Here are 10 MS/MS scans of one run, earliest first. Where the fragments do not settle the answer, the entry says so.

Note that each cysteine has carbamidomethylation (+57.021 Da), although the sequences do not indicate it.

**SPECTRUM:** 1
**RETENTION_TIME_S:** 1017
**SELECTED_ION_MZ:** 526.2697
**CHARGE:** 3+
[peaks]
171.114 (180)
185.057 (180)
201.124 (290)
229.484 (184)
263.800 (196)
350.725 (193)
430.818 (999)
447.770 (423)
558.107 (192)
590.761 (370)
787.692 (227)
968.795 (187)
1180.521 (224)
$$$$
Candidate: AVILCDDEEEKKK
Conf.: 60%
Competing matches: other (prob. 40%)
Observed mass: 1575.787 Da
Annotation: b2+ = 171.114, y9++ = 590.761, y9+ = 1180.521

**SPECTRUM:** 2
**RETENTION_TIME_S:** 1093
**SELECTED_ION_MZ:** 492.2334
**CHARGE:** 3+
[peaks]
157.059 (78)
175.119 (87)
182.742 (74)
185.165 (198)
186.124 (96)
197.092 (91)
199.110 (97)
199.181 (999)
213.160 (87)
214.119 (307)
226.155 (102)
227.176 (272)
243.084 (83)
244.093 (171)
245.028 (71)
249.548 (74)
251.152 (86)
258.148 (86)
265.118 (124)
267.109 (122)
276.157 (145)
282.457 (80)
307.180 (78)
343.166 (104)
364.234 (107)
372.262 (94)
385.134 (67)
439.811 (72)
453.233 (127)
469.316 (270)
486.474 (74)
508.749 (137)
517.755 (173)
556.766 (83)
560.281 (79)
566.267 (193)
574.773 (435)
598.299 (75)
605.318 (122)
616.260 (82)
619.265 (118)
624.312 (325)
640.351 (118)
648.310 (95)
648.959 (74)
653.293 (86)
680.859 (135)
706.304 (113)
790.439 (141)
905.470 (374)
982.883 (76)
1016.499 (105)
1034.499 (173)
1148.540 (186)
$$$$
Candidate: LIHEFESNNDEK
Conf.: 80%
Competing matches: other (prob. 20%)
Observed mass: 1473.678 Da
Annotation: a2+ = 199.181, b2+ = 227.176, y2-H2O+ = 258.148, y2+ = 276.157, b3+ = 364.234, y5+ = 619.265, b5+ = 640.351, y6+ = 706.304

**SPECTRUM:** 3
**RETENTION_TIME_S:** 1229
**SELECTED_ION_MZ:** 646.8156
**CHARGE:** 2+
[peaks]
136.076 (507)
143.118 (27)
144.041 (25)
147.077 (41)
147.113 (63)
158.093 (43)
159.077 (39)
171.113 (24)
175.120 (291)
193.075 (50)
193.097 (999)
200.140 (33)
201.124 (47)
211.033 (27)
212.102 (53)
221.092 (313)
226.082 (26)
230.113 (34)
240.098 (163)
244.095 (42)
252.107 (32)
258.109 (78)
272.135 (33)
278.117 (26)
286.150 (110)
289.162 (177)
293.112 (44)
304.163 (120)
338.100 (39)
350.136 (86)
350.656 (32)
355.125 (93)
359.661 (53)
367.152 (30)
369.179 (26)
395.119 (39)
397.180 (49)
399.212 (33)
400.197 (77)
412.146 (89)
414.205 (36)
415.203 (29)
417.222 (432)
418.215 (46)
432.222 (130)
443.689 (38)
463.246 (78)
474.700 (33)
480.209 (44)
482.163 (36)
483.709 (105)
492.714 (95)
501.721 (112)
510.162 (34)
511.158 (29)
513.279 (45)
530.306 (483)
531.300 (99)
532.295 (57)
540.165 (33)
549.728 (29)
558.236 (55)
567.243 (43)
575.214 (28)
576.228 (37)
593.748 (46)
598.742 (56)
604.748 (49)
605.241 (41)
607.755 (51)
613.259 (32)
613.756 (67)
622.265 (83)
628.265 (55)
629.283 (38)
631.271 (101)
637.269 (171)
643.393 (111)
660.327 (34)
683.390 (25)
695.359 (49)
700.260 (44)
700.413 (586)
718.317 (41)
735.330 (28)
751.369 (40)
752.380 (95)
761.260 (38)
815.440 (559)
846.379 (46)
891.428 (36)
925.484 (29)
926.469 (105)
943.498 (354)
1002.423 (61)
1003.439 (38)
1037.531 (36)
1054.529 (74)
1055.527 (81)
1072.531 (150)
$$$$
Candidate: unknown
Observed mass: 1291.617 Da

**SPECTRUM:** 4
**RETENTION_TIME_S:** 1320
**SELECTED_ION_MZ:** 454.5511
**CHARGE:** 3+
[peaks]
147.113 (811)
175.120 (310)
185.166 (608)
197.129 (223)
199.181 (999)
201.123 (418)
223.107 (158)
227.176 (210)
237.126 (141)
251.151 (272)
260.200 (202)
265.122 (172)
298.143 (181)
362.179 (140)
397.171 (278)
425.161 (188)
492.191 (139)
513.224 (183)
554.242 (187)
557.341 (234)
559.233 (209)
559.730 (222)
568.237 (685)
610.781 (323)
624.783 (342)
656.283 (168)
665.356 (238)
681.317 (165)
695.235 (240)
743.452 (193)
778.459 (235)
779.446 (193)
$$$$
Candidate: no peptide assigned
Observed mass: 1360.631 Da

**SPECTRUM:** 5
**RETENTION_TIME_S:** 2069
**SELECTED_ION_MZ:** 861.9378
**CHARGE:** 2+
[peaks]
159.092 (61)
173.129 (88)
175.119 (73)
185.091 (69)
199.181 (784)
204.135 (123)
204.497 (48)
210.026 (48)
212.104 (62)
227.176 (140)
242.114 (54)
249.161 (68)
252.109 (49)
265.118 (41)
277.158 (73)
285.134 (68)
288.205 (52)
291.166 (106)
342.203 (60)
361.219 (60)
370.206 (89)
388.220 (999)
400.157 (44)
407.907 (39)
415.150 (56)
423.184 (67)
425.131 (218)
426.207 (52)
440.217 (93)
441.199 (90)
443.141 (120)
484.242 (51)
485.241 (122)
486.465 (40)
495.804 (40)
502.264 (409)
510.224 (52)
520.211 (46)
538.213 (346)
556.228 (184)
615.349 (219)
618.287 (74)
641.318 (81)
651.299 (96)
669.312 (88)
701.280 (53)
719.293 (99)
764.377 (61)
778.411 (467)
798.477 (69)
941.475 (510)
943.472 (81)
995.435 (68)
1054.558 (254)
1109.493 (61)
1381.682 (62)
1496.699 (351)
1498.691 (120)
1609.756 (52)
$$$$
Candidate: no reliable match
Observed mass: 1721.861 Da

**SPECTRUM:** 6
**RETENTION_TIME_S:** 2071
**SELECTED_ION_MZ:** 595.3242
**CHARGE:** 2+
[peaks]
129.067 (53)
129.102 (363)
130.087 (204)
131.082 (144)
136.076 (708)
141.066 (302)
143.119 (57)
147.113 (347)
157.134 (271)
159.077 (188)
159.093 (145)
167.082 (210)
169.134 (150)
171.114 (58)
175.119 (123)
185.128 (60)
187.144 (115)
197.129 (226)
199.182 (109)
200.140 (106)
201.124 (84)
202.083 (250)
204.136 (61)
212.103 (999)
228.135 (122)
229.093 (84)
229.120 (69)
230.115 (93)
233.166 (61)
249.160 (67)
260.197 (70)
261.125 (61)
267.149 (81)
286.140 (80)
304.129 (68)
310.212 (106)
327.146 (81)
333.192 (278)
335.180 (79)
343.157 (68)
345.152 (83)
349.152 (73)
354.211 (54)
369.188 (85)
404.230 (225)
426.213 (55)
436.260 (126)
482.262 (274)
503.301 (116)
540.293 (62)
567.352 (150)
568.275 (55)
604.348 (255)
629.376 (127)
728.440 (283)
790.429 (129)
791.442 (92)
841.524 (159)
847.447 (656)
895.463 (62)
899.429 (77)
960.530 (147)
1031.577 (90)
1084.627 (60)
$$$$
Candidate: QTILCAKNNK
Conf.: 65%
Competing matches: other (prob. 35%)
Observed mass: 1188.634 Da
Annotation: y1-H2O+ = 129.102, y1-NH3+ = 130.087, y1+ = 147.113, b2-H2O+ = 212.103, b2+ = 230.115, y4+ = 503.301, y7+ = 847.447, y8+ = 960.530

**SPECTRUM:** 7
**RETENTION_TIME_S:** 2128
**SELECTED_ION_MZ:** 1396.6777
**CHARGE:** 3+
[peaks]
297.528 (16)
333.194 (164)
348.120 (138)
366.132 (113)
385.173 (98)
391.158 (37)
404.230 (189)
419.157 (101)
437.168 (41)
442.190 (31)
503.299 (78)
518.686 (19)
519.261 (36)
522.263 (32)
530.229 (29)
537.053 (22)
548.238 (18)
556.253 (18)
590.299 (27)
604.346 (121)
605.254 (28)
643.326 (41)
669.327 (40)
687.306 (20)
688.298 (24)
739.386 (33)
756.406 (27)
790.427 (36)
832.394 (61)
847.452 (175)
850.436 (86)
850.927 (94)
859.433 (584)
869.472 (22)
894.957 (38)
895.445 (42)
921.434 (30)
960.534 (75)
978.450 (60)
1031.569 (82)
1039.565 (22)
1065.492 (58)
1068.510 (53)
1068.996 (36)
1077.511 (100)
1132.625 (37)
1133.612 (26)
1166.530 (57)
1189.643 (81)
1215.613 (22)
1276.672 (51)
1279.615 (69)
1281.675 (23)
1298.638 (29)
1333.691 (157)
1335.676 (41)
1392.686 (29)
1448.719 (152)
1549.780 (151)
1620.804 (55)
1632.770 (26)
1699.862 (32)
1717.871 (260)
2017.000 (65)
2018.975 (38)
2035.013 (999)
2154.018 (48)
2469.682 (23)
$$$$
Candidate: unidentified
Observed mass: 4187.011 Da

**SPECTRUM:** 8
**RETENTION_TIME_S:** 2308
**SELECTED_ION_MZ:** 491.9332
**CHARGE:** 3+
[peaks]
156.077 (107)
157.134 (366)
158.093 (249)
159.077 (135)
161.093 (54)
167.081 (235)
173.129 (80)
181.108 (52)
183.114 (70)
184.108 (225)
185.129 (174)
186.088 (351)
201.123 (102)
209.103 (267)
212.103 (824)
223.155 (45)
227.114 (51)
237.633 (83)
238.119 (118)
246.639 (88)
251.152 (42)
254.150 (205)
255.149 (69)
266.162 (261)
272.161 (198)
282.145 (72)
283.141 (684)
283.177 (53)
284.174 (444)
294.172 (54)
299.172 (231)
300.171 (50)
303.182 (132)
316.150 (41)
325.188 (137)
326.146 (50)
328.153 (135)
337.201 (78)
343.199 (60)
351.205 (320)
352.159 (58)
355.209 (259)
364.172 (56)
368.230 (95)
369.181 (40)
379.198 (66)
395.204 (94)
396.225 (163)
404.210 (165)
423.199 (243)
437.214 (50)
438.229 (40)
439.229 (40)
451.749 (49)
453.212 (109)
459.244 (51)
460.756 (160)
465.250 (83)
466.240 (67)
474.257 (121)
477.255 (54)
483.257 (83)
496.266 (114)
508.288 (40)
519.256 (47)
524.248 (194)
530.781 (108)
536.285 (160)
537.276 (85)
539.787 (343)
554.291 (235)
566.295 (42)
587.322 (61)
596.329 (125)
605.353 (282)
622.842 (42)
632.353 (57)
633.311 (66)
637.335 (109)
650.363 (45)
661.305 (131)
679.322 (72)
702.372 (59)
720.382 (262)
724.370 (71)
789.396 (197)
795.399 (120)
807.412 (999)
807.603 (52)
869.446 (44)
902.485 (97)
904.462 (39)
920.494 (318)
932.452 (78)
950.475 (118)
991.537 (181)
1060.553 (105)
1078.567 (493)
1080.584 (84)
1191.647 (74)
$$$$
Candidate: no peptide assigned
Observed mass: 1472.778 Da

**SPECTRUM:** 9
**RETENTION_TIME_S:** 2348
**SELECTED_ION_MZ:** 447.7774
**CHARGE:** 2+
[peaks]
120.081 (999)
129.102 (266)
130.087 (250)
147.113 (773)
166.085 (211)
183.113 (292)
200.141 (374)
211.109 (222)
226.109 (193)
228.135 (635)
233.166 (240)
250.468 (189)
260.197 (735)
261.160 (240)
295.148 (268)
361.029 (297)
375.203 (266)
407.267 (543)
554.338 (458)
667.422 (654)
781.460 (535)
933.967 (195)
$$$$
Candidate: LNLFFIK
Conf.: 75%
Competing matches: INFIFLK (prob. 20%)
The evidence is split between these peptides.
Observed mass: 893.540 Da
Annotation, taking the likeliest candidate: immonium F = 120.081, y1-H2O+ = 129.102, y1-NH3+ = 130.087, y1+ = 147.113, a2+ = 200.141, b2-NH3+ = 211.109, b2+ = 228.135, LF-CO internal = 233.166, y2+ = 260.197, LF internal = 261.160, NLF internal = 375.203, y3+ = 407.267, y4+ = 554.338, y5+ = 667.422, y6+ = 781.460

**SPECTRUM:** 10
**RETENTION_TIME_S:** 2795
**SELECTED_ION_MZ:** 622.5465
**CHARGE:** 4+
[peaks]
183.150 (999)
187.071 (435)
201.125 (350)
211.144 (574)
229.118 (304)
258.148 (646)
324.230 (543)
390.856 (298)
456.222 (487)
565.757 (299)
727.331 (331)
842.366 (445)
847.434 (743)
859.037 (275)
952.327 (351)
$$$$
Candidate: DAADFLQKLGPCSKNENGEEHK
Conf.: 50%
Competing matches: other (prob. 50%)
Observed mass: 2486.157 Da
Annotation: b2+ = 187.071, y7+ = 842.366

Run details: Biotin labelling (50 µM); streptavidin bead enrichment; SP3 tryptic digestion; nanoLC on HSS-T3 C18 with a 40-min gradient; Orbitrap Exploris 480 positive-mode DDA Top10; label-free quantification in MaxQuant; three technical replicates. Sample conditions: organism: Plasmodium falciparum; strain: NF54; extract: streptavidin pull-down of biotinylated proteins; method: nanoLC-MS/MS Orbitrap Exploris 480 DDA positive mode. The peptides result from digestion with trypsin. Dissociation method: HCD.